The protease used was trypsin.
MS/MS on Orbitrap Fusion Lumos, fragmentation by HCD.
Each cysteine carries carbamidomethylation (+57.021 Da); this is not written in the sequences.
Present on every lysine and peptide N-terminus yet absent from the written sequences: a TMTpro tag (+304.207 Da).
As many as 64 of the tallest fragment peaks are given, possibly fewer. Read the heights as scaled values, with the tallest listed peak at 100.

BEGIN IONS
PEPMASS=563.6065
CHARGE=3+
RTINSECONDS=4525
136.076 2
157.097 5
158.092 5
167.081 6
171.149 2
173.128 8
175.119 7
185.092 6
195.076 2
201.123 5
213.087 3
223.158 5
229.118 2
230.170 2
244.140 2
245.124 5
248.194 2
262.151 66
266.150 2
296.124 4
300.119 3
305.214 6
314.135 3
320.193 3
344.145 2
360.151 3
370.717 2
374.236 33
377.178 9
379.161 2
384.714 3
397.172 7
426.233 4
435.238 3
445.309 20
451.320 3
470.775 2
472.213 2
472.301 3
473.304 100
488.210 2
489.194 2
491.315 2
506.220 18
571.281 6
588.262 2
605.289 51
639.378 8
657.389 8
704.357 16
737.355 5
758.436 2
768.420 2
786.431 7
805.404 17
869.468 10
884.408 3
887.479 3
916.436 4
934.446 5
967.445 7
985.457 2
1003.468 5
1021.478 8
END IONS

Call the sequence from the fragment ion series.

Taking the precursor at m/z 563.6065 with its charge of 3+, we get a neutral mass of 1687.798 Da.

The y-ion series, read from the C-terminus, with a start of 19.018 (water plus a proton):
y1 175.119: +156.101 = R
y2 262.151: +87.032 = S
y3 377.178: +115.027 = D
y4 506.220: +129.042 = E
y5 605.289: +99.069 = V
y6 704.357: +99.068 = V
y7 805.404: +101.047 = T
y8 934.446: +129.042 = E
y9 1021.478: +87.032 = S
Remaining mass between the last y ion and MH+: 667.33 = a gap, left open

For the b series, read from the N-terminus and start from a proton (1.007):
b1 472.213: +471.206 = S(+79.97) with the terminal +304.21
b2 571.281: +99.068 = V
b 884.408: +313.127 = a gap, left open
b 985.457: +101.049 = T

Given the precursor mass, the b ion at 571.281 and the y ion at 1021.478 break bonds that are 97.05 apart: P

This spectrum was matched to S(ph)VPSETVVEDSR, which has a computed mass of 1687.799 Da.

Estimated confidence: 0.99
Marked peaks: {"b2-H3PO4": 473.304, "y2": 262.151, "y5": 605.289, "y4": 506.220, "y7": 805.404, "y6": 704.357, "y3": 377.178, "b4-H3PO4": 657.389, "TV-CO internal": 173.128, "y9": 1021.478, "y1": 175.119, "b6-H2O": 967.445, "b5-H3PO4": 786.431, "PS-H2O internal": 167.081, "whole tag": 305.214, "b2": 571.281, "PS internal": 185.092, "PS-CO internal": 157.097, "y8": 934.446, "b4-H2O": 737.355, "TV internal": 201.123, "y1-NH3": 158.092, "y2-NH3": 245.124, "y9-H2O": 1003.468, "y8-H2O": 916.436, "PSE-H2O internal": 296.124, "y3-NH3": 360.151, "b6-H3PO4": 887.479, "b5": 884.408, "PSE internal": 314.135, "y4-H2O": 488.210, "VE internal": 229.118, "VED internal": 344.145, "y2-H2O": 244.140, "b6": 985.457, "y4-NH3": 489.194, "y5-NH3": 588.262, "b1": 472.213}